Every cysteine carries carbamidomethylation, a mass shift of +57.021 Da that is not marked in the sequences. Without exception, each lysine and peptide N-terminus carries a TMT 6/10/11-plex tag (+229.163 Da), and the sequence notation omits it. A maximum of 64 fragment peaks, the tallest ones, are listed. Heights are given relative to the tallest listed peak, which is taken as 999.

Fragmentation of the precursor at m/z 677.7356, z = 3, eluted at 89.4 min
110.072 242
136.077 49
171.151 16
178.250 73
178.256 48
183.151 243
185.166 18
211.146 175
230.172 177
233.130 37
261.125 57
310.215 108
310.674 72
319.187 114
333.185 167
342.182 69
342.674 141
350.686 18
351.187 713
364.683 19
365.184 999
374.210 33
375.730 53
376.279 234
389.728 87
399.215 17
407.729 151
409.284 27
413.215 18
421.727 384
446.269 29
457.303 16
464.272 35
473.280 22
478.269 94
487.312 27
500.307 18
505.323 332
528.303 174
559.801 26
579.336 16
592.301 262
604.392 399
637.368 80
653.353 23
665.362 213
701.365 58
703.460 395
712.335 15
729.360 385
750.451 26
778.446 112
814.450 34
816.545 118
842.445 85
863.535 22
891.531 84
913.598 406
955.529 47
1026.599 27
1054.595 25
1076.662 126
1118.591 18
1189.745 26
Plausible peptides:
#1 M(+15.99)TNHLIYPIVVEK (firm)
Modifications: oxidation on M1; Chemical formula: C88[13C]8H157N19[15N]2O24S; Calculated monoisotopic mass: 2030.1640 Da; Mass error: +10.3 ppm; Bond coverage: 10 of 12; Protein match: Uncharacterized protein (Dhaf_3797, B8FRQ3); Residues: 1-13; Species: Desulfitobacterium hafniense; Stretches of unproven order: M1-N3
Ions assigned:
y1 +K: 376.279
y2 +E: 505.323
y3 +V: 604.392
y4 +V: 703.460
y5 +I: 816.545
y6 +P: 913.598
y6 2+: 457.303
y7 +Y: 1076.662
y8 +I: 1189.745
b3 +M(+15.99)TN: 592.301
b4 +H: 729.360
b4 2+: 365.184
b5 +L: 842.445
b5 2+: 421.727
b6 +I: 955.529
b6 2+: 478.269
b7 +Y: 1118.591
b7 2+: 559.801
y2-H2O: 487.312
b3-CH4SO: 528.303
b4-CH4SO: 665.362
b4-NH3: 712.335
b5-CH4SO: 778.446
b5-NH3 2+: 413.215
b6-CH4SO: 891.531
b7-CH4SO: 1054.595
a4: 701.365
a5: 814.450
int PI-CO: 183.151
int PI: 211.146
int YP-CO: 233.130
int YP: 261.125
int PIV: 310.215
int IYP: 374.210
int PIVV: 409.284
int YPIV: 473.280
imm H: 110.072
imm Y: 136.077
whole tag: 230.172

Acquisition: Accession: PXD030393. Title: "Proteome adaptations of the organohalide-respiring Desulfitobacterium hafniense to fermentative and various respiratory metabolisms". Material from Desulfitobacterium hafniense DCB-2 was analysed. The sample: strain: DCB-2; material: cells; extract: OFF-Gel peptide fraction; fraction: 09. Proteolytic enzyme: trypsin. Instrument used: Orbitrap Fusion Lumos. Fragmentation used: HCD.